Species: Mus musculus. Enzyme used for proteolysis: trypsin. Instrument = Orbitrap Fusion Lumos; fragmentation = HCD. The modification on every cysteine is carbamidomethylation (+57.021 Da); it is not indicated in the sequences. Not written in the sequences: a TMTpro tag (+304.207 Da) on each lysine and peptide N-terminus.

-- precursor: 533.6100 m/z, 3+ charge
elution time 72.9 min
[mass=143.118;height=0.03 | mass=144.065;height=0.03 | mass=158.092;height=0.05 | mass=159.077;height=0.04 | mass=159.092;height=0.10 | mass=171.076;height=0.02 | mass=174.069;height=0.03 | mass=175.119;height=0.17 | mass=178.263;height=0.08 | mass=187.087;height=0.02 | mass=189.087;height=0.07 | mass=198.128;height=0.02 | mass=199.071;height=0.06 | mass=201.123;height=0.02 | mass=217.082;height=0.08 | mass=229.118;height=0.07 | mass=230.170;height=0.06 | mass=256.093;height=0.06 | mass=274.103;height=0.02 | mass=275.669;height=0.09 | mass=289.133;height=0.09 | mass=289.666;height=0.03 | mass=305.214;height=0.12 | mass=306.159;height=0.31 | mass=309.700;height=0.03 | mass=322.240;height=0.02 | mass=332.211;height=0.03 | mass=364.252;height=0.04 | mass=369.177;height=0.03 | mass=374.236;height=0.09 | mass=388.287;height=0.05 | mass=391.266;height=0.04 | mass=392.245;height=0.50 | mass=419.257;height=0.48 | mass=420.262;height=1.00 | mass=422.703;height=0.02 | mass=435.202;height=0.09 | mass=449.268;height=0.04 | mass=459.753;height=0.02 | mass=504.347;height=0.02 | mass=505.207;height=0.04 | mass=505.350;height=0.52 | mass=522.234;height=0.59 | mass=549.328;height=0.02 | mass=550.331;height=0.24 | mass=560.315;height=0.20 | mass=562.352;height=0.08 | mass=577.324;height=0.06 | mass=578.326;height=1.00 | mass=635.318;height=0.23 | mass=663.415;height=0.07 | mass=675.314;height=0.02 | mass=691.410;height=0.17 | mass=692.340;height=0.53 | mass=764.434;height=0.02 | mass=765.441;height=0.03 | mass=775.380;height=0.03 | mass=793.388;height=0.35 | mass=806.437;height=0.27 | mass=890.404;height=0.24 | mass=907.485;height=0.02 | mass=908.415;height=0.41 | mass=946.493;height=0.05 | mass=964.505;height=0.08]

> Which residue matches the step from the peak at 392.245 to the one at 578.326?
The gap is 186.081, which matches tryptophan (W), residue mass 186.079.

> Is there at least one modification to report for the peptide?
No, none.

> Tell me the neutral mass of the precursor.
1597.808 Da, the result of (m/z minus 1.00728) times 3.

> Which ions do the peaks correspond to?
mz,ion
175.119,y1 +R
306.159,y2 +M
435.202,y3 +E
522.234,y4 +S
635.318,y5 +L
692.340,y6 +G
793.388,y7 +T
908.415,y8 +D
392.245,b1 +S
578.326,b2 +W
691.410,b3 +I
806.437,b4 +D
907.485,b5 +T
964.505,b6 +G
158.092,y1-NH3
289.133,y2-NH3
505.207,y4-NH3
675.314,y6-NH3
775.380,y7-H2O
890.404,y8-H2O
560.315,b2-H2O
946.493,b6-H2O
364.252,a1
550.331,a2
663.415,a3
159.077,int(TG)
189.087,int(DT-CO)
199.071,int(DT-H2O)
201.123,int(LS)
217.082,int(DT)
229.118,int(ID)
256.093,int(DTG-H2O)
274.103,int(DTG)
159.092,imm W
305.214,tag ion

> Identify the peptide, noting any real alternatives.
SWIDTGLSEMR
Match probability: 0.99
Alternatives: n/a